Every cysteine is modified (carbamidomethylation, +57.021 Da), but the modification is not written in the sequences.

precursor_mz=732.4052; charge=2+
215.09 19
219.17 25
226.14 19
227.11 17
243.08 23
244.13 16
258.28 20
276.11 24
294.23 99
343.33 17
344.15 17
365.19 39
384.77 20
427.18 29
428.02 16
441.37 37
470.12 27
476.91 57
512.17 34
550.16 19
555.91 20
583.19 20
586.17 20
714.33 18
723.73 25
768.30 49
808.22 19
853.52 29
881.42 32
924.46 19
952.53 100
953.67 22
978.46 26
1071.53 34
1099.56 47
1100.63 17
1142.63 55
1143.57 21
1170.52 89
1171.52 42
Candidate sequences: {"LAERPSNIAFAFK": "99%"}
Calculated monoisotopic mass: 1462.7932 Da; Explained intensity: 62%; Bonds covered: 6 of 12; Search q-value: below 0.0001; Organism: Bacillus subtilis; Observed mass: 1462.796 Da
Assignments: y2-H2O 276.11; y2 294.23; y3 365.19; b7(2+) 384.77; b8(2+) 441.37; b4 470.12; b9(2+) 476.91; y4 512.17; b5-NH3 550.16; y5 583.19; b7 768.30; b8 881.42; a9 924.46; b9 952.53; b9+i 953.67; b10 1099.56; b10+i 1100.63; b11 1170.52; b11+i 1171.52

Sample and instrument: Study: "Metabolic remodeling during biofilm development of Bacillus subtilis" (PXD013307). Source species: Bacillus subtilis subsp. subtilis NCIB 3610 = ATCC 6051 = DSM 10. Proteins were cut into peptides with trypsin. Ion dissociation was performed by HCD. Fragment tolerance: 0.5 m/z.